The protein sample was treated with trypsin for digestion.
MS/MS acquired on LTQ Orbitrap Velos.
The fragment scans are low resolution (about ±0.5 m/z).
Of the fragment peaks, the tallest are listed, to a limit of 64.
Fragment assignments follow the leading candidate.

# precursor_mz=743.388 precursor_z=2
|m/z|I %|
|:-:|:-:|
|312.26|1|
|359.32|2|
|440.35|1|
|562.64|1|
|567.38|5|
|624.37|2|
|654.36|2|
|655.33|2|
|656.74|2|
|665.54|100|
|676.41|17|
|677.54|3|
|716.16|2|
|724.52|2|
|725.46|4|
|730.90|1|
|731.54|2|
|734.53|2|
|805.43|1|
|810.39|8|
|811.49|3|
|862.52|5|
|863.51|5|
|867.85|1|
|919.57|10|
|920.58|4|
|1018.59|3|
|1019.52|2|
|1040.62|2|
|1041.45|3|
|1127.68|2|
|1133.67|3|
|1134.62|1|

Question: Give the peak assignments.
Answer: y(3) (359.32) | b(6) (567.38) | b(7) (624.37) | y(13)++ (665.54) | y(6) (676.41) | y(6) isotope (677.54) | precursor-H2O++ (734.53) | b(9) (810.39) | b(9) isotope (811.49) | y(8) (862.52) | y(9) (919.57) | y(9) isotope (920.58) | y(10) (1018.59) | y(10) isotope (1019.52) | y(11) (1133.67) | y(11) isotope (1134.62)

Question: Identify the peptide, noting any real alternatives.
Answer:
1. GVPVDVGGEPGYAIR: confident

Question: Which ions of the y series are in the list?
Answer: y3, y6, y8, y9, y10, y11 and y13.